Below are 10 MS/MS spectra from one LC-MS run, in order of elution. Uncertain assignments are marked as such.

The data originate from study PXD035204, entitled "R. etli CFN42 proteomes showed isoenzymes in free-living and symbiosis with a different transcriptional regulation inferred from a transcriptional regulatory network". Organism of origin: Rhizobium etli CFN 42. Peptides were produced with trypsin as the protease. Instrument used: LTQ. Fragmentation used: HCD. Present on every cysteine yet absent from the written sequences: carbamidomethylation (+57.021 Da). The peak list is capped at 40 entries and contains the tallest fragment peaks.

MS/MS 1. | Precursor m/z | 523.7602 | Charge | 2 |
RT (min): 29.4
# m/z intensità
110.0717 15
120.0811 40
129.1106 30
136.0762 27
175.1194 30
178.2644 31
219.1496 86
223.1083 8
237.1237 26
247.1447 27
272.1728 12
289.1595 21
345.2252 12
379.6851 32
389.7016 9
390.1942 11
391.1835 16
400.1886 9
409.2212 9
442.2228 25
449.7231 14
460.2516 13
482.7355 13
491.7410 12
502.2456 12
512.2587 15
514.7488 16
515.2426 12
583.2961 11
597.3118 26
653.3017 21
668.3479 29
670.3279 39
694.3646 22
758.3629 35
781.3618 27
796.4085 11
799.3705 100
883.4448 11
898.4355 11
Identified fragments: Imm-H (110.0717) | Imm-F (120.0811) | y1 (175.1194) | a2 (219.1496) | b2 (247.1447) | y7-H2O(2+) (391.1835) | y7(2+) (400.1886) | y8(2+) (449.7231) | y4 (512.2587) | parent-NH3(2+) (514.7488) | y5 (583.2961) | b6-H2O (653.3017) | y6 (670.3279) | y7-H2O (781.3618) | y7 (799.3705) | y8 (898.4355)
Leading candidate: FVESAHAER selected as M+1 0.99
Protein: Guanine deaminase (guaD, Q2K5J0)
Order not fixed by the main ion series: H6-E8

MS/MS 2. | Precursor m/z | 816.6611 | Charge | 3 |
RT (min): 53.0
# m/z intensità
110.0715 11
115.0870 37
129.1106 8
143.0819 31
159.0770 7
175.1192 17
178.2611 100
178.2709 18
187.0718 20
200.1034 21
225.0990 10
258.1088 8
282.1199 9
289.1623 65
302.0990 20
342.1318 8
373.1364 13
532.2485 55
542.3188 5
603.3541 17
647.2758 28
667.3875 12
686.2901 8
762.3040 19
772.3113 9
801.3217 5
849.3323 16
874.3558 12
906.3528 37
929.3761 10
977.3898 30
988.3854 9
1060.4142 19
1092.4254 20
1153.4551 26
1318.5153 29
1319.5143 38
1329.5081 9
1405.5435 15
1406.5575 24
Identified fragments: Imm-H (110.0715) | a2 (115.0870) | b2 (143.0819) | int GE-CO (159.0770) | y1 (175.1192) | int GE (187.0718) | b3 (200.1034) | int HS (225.0990) | int EQ (258.1088) | int GHS (282.1199) | y2 (289.1623) | int GED (302.0990) | int PED (342.1318) | int DEQ (373.1364) | y5 (532.2485) | y6 (647.2758) | y7 (762.3040) | y8 (849.3323) | y9 (906.3528) | y18-NH3(2+) (929.3761) | y10 (977.3898) | y11 (1092.4254) | y13 (1318.5153) | y13 iso1 (1319.5143) | y14 (1405.5435) | y14 iso1 (1406.5575)
Leading candidate: AAGEDEQFGHSPEDAGSDDGADNR selected as M+1 0.98
Protein: RNA polymerase sigma-54 factor (rpoNch, Q2KD60)
Order not fixed by the main ion series: E4-H10, P12-E13, G20-D22

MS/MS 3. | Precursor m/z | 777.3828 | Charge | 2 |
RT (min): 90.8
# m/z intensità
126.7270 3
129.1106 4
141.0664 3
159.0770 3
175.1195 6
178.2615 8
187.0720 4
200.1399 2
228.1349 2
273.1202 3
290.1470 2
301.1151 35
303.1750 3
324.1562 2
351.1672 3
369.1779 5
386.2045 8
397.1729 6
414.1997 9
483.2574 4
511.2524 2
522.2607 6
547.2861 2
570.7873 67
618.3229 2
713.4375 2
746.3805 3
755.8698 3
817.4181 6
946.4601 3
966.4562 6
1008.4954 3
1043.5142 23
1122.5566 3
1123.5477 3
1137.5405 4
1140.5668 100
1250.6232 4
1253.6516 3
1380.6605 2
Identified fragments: a2 (159.0770) | y1 (175.1195) | b2 (187.0720) | int NL-CO (200.1399) | int NL (228.1349) | a3 (273.1202) | y2 (290.1470) | b3 (301.1151) | int PPE (324.1562) | a4 (386.2045) | b4-NH3 (397.1729) | b4 (414.1997) | a5 (483.2574) | b5 (511.2524) | y10(2+) (522.2607) | y5 (547.2861) | y11(2+) (570.7873) | y6 (618.3229) | y7 (746.3805) | y8 (817.4181) | y9 (946.4601) | y10 (1043.5142) | y11-H2O (1122.5566) | y11-NH3 (1123.5477) | y11 (1140.5668) | y12 (1253.6516)
Leading candidate: N[Deamidated]ANLPPEAQATGVDR 0.95
Protein: Ubiquinol-cytochrome c reductase iron-sulfur subunit (fbcF, Q2K5T1)
Order not fixed by the main ion series: N1-A2, T11-V13

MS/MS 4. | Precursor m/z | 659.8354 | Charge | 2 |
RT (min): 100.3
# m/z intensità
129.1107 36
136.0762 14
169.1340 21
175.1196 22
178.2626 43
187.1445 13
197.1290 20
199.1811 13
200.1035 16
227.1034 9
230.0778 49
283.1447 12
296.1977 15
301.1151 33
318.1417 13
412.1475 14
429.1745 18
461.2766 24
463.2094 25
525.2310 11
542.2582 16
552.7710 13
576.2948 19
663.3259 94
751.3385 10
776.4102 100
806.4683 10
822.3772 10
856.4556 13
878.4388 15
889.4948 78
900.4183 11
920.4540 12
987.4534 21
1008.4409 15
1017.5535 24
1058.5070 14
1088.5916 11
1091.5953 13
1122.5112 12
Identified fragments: y1 (175.1196) | int AQ (200.1035) | b2 (230.0778) | b3 (301.1151) | b4-NH3 (412.1475) | b4 (429.1745) | y3 (463.2094) | b5-NH3 (525.2310) | b5 (542.2582) | y4 (576.2948) | y5 (663.3259) | y6 (776.4102) | y7 (889.4948) | y8 (1017.5535) | y9 (1088.5916)
Leading candidate: DNAQLLSICQR selected as M+1 0.99
Protein: Pilus assembly secretion ATP-binding protein (cpaF, Q2KDQ4)
Order not fixed by the main ion series: D1-N2, C9-Q10

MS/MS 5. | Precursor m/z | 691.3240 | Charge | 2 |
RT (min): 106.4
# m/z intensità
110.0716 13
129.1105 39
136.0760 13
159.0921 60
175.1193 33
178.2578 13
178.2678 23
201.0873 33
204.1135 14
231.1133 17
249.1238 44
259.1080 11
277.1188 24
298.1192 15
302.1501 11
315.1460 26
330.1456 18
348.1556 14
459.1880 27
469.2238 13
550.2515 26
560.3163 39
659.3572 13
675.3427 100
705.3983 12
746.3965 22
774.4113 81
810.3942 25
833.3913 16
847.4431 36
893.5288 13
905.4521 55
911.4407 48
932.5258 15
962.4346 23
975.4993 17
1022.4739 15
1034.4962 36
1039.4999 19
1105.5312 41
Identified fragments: y1 (175.1193) | int AE (201.0873) | a2 (249.1238) | b2-H2O (259.1080) | b2 (277.1188) | b3-H2O (330.1456) | b3 (348.1556) | b4-H2O (459.1880) | y5 (560.3163) | y6 (675.3427) | y7 (774.4113) | y8 (905.4521) | y9 (1034.4962) | y10 (1105.5312)
Leading candidate: EFAEMVN[Deamidated]NSALR 0.98
Protein: Glutamate synthase [NADPH] large chain (gltB, Q2K4B4)
Order not fixed by the main ion series: E1-F2, N8-L11

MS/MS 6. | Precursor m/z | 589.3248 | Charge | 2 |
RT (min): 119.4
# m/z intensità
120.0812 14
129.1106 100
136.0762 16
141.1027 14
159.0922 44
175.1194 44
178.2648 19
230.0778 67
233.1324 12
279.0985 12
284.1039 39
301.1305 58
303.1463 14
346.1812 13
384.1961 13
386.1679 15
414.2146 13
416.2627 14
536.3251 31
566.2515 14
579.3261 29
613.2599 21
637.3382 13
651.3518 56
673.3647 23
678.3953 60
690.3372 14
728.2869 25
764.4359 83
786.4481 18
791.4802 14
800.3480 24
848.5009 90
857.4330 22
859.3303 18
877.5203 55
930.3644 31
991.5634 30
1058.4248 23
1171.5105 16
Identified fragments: Imm-Y (136.0762) | y1 (175.1194) | b2 (230.0778) | b4 (386.1679) | y4 (416.2627) | y5 (579.3261) | y6 (678.3953) | y7 (791.4802) | y8 (848.5009)
Leading candidate: DNVGIVYGLAR selected as M+1 0.99
Protein: Oxygen-dependent choline dehydrogenase (betA, Q2KB43)
Order not fixed by the main ion series: D1-N2, G8-A10

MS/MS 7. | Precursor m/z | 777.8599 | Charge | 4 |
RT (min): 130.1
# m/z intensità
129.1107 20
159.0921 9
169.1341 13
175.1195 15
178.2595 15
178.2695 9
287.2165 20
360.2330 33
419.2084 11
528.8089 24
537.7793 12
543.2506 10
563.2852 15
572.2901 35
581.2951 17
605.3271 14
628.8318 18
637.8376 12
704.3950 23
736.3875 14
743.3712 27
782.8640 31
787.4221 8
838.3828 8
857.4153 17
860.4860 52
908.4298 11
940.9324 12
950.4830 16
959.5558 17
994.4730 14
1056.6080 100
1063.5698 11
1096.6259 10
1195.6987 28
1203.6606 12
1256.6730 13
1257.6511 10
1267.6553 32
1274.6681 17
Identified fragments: y1 (175.1195) | y6 (743.3712) | y13(2+) (782.8640) | y14-NH3(2+) (838.3828) | y7 (857.4153) | y16(2+) (940.9324) | y8 (994.4730)
Leading candidate: M[Oxidation]QYYLHNFLTSQPDMNLHNPEVQDR selected as M+2 0.80 or M[Oxidation]QYYLHN[Deamidated]FLTSQPDMNLHNPEVQDR selected as M+1 0.10
Protein: Alpha-glucosidase protein (aglA, Q2KCC1)

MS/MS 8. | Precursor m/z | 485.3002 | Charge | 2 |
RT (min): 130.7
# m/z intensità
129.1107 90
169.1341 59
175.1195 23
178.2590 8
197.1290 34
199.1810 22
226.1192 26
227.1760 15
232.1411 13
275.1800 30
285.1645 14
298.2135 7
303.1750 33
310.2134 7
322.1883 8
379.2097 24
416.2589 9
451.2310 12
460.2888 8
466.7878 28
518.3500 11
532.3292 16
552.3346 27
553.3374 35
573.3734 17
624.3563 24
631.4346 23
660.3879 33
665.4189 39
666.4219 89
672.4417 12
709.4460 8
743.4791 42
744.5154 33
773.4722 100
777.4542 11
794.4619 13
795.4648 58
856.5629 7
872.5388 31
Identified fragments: a2 (169.1341) | y1 (175.1195) | b2 (197.1290) | b3 (310.2134) | y5-NH3(2+) (322.1883) | y4 (532.3292) | y5 (660.3879) | y6 (773.4722) | y7 (872.5388)
Leading candidate: PVLQMILR 0.99
Protein: Small ribosomal subunit protein uS9 (rpsI, Q2K9W4)
Order not fixed by the main ion series: M5-L7

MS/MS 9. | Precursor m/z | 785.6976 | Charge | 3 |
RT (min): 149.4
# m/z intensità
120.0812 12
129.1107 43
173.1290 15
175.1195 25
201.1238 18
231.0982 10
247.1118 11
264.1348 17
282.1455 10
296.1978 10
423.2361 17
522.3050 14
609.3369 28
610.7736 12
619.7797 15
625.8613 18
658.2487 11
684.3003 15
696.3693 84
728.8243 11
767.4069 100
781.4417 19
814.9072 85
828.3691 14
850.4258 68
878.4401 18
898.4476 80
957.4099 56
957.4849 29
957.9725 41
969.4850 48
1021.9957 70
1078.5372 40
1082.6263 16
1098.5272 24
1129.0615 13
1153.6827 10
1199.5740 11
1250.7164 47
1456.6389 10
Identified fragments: Imm-F (120.0812) | y1 (175.1195) | int TE (231.0982) | y3 (423.2361) | y4 (522.3050) | y5 (609.3369) | b10-H2O(2+) (619.7797) | b11-H2O(2+) (684.3003) | y6 (696.3693) | b12(2+) (728.8243) | y7 (767.4069) | b6 (828.3691) | y8 (898.4476) | b7 (957.4099) | y9 (969.4850) | y10 (1098.5272) | y11 (1199.5740) | b12 (1456.6389)
Leading candidate: LWHEDFEPTTEAMASSVFTR selected as M+1 0.99
Protein: Hypothetical conserved protein (RHE_PF00106, Q2JZI7)
Order not fixed by the main ion series: L1-F6, P8-T9, F18-T19

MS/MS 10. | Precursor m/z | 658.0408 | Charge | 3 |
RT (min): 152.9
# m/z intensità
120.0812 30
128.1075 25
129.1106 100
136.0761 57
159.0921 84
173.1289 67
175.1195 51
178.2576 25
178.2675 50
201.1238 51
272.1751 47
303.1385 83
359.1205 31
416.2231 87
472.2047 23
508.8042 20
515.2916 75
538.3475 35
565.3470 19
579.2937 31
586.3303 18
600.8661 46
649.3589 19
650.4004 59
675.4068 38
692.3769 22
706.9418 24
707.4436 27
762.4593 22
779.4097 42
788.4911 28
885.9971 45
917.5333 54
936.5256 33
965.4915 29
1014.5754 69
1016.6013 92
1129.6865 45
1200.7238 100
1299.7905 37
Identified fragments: a2 (173.1289) | y1 (175.1195) | b2 (201.1238) | int DDQ (359.1205) | int DDQL (472.2047) | y8(2+) (508.8042) | y4 (538.3475) | y9(2+) (565.3470) | y10(2+) (600.8661) | y11(2+) (650.4004) | y5 (675.4068) | y12(2+) (706.9418) | y12(2+) iso1 (707.4436) | y13-NH3(2+) (762.4593) | y6 (788.4911) | y15(2+) (885.9971) | y7 (917.5333) | y16(2+) (936.5256) | y8 (1016.6013) | y9 (1129.6865) | y10 (1200.7238) | y11 (1299.7905)
Leading candidate: VTDDQLVAIVELHHLLR selected as M+1 0.99
Protein: Beta-D-1,6 glucosyltransferase protein (RHE_CH01520, Q2KA13)
Order not fixed by the main ion series: D3-Q5, H14-L16